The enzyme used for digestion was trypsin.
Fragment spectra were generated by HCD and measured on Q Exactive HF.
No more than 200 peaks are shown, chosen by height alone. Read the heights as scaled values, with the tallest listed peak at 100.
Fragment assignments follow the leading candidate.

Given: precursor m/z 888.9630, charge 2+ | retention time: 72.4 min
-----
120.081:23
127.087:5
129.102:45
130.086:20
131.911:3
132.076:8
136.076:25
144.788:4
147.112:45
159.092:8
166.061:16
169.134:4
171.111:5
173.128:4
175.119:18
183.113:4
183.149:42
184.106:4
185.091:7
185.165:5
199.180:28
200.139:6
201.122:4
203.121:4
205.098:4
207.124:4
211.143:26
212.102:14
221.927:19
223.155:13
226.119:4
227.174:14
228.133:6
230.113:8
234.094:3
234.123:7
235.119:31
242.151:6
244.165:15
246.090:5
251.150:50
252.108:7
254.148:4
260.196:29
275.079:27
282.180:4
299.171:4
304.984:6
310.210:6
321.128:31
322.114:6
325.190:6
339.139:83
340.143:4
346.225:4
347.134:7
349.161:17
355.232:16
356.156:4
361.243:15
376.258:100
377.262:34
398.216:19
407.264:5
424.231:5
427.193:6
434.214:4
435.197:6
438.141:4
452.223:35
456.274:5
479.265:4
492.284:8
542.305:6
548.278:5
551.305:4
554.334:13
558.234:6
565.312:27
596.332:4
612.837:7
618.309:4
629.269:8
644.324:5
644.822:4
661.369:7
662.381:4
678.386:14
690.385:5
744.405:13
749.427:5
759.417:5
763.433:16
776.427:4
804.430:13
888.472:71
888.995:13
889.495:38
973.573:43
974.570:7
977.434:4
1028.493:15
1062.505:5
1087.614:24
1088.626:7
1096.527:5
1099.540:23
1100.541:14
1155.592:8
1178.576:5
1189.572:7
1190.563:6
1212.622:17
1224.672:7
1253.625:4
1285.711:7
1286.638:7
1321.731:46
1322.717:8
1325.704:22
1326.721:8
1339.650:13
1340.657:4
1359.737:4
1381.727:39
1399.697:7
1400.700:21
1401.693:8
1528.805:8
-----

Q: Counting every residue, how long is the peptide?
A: Peptide length = 16 residues.

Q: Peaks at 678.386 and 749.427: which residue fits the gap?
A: Here the gap is 71.041, a match for alanine (A) with its residue mass of 71.037.

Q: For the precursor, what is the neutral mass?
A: Using (m/z − 1.00728) × 2, the mass is 1775.911 Da.

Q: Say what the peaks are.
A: 120.081 is F immonium, 129.102 is y1-H2O, 130.086 is y1-NH3, 147.112 is y1, 212.102 is internal ATG-H2O, 230.113 is internal ATG, 260.196 is y2, 321.128 is b3-H2O, 322.114 is b3-NH3, 339.139 is b3, 340.143 is b3 iso1, 407.264 is y3, 424.231 is a4, 434.214 is b4-H2O, 435.197 is b4-NH3, 452.223 is b4, 548.278 is b5-NH3, 554.334 is y4, 565.312 is b5, 661.369 is b6-NH3, 678.386 is b6, 749.427 is b7, 1028.493 is y9, 1099.540 is y10, 1100.541 is y10 iso1, 1212.622 is y11, 1325.704 is y12

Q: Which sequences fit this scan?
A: SNHLLLATGSNDFFLK, high

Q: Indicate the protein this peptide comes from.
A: Apoptotic protease-activating factor 1 (Apaf1, O88879), residues 711 to 726.

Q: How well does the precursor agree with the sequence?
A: Theoretical m/z = 888.9676, thus error = -5.2 ppm.

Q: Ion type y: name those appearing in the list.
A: y1, y2, y3, y4, y9, y10, y11 and y12.

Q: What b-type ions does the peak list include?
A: b3, b4, b5, b6 and b7.